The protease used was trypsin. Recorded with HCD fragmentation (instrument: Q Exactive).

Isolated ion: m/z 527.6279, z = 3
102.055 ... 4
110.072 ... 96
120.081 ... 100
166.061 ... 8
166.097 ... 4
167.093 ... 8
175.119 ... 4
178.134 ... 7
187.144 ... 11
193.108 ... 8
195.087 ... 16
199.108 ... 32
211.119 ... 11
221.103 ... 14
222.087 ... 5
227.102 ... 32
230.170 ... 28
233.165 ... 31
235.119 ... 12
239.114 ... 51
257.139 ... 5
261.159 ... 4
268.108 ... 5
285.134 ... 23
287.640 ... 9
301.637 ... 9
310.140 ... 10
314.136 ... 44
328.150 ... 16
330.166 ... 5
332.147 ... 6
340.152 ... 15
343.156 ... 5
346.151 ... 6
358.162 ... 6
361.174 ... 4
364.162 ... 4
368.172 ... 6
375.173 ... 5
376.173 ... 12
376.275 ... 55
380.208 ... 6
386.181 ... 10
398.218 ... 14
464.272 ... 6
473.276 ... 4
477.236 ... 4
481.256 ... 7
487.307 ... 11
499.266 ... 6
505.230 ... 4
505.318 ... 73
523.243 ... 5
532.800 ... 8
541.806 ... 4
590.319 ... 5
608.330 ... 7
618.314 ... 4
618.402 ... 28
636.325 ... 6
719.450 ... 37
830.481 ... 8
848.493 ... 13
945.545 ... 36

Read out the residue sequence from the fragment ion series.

The precursor is at m/z 527.6279, its charge is 3+, and its neutral mass is 1579.862 Da.

y ions: C-terminus first, starting mass water plus a proton (19.018):
y1 376.275: +357.257 = K(+229.16)
y2 505.318: +129.043 = E
y3 618.402: +113.084 = L/I
y4 719.450: +101.048 = T
y5 848.493: +129.043 = E
y6 945.545: +97.052 = P
From the last y ion to the whole peptide (MH+): 635.32 = residues left unassigned

b-ion series, N-terminus onward, starting at 1.007 (a proton):
b2 261.159: +260.152 = tentatively F + L/I, order unknown
b3 398.218: +137.059 = H
b4 499.266: +101.048 = T
b5 636.325: +137.059 = H

The steps fix <260.152>HTHPETLEK(tmt), where a mass stands for residues that they leave open. L = Leu or Ile.

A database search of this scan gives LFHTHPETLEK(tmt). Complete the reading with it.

260.152 Da is LF, whose residues add up to 260.152.
The peptide's calculated mass is 1579.856 Da.

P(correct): 99%
Fragment matches:
ion	m/z
y(1)	376.275
y(2)	505.318
y(3)	618.402
y(4)	719.450
y(5)	848.493
y(6)	945.545
y(6)++	473.276
y(7)++	541.806
b(2)	261.159
b(3)	398.218
b(4)	499.266
b(5)	636.325
y(2)-H2O	487.307
y(5)-H2O	830.481
y(6)-H2O++	464.272
y(7)-H2O++	532.800
b(3)-H2O	380.208
b(4)-H2O	481.256
b(5)-H2O	618.314
a(2)	233.165
a(5)	608.330
int. PE-CO	199.108
int. HT-CO	211.119
int. HT-H2O	221.103
int. PE	227.102
int. HP	235.119
int. HT	239.114
int. FH-CO	257.139
int. FH	285.134
int. PET-H2O	310.140
int. PET	328.150
int. HPE-H2O	346.151
int. HTH-H2O	358.162
int. HPE	364.162
int. FHT-H2O	368.172
int. HTH	376.173
int. FHT	386.181
int. FHTH	523.243
E immonium	102.055
H immonium	110.072
F immonium	120.081
whole tag	230.170